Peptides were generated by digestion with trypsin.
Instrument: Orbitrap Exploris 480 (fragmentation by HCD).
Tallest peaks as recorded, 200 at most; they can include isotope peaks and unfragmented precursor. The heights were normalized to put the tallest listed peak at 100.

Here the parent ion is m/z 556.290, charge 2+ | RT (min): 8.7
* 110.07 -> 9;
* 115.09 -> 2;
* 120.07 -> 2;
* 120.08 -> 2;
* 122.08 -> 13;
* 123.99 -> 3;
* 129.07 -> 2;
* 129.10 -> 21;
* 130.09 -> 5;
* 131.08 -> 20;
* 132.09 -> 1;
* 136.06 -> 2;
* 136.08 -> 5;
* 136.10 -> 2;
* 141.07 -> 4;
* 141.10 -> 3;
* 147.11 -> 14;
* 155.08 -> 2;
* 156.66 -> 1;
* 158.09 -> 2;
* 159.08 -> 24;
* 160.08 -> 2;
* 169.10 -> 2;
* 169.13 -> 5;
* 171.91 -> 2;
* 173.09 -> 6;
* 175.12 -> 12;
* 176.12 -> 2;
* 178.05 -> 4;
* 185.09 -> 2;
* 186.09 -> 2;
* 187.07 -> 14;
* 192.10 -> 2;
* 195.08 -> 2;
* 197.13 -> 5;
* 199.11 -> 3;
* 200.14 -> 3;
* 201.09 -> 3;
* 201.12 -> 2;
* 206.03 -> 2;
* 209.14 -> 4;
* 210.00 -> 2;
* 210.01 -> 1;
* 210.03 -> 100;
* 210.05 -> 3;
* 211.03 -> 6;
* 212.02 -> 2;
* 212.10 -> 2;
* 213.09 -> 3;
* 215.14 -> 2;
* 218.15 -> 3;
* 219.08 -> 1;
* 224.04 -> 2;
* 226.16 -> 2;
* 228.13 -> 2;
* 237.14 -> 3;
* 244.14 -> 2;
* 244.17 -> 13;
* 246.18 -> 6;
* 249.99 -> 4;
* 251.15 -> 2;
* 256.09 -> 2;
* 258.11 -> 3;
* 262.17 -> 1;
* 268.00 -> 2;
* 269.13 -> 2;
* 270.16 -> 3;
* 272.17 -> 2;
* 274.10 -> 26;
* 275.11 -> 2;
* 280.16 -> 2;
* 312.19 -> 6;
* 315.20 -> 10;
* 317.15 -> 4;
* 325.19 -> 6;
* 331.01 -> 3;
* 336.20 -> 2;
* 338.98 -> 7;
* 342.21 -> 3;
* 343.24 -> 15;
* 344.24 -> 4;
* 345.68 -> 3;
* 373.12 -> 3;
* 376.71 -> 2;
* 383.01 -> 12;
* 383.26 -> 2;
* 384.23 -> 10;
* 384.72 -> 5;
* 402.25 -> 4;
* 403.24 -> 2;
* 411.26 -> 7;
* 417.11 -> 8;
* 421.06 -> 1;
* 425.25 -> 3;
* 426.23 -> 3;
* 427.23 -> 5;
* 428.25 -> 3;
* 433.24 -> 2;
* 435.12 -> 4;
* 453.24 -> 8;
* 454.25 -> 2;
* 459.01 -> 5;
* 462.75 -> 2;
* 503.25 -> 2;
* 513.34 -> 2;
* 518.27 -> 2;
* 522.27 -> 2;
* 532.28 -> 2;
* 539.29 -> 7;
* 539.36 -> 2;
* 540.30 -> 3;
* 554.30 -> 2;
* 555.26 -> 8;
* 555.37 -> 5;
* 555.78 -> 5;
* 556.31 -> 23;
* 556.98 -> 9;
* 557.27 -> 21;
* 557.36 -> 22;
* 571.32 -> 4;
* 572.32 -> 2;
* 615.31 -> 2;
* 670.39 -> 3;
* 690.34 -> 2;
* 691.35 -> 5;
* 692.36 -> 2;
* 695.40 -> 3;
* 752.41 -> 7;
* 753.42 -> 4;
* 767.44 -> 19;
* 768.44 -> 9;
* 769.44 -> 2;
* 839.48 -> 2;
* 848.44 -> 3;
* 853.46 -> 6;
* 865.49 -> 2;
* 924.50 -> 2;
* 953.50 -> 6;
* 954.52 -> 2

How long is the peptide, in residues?
Length: 11 residues.

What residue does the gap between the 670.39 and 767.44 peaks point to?
That is a gap of 97.05, so it matches proline (P) (residue mass 97.05).

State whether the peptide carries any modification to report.
No, none.

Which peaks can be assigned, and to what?
129.10 = y1-H2O, 130.09 = y1-NH3, 131.08 = a2, 132.09 = a2+i, 141.07 = b2-H2O, 147.11 = y1, 159.08 = b2, 160.08 = b2+i, 200.14 = y2-H2O, 201.12 = y2-NH3, 218.15 = y2, 256.09 = b3-H2O, 258.11 = internal-ADA, 274.10 = b3, 275.11 = b3+i, 315.20 = y3, 325.19 = internal-PVQ, 384.23 = y7^2, 384.72 = y7^2+i, 425.25 = y4-H2O, 426.23 = y4-NH3, 453.24 = internal-PVQQ, 454.25 = internal-PVQQ+i, 554.30 = y5-NH3, 571.32 = y5, 572.32 = y5+i, 670.39 = y6, 767.44 = y7, 768.44 = y7+i, 769.44 = y7+2i, 953.50 = y9

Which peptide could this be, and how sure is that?
* SADAPVQQPAK (prob. 99%)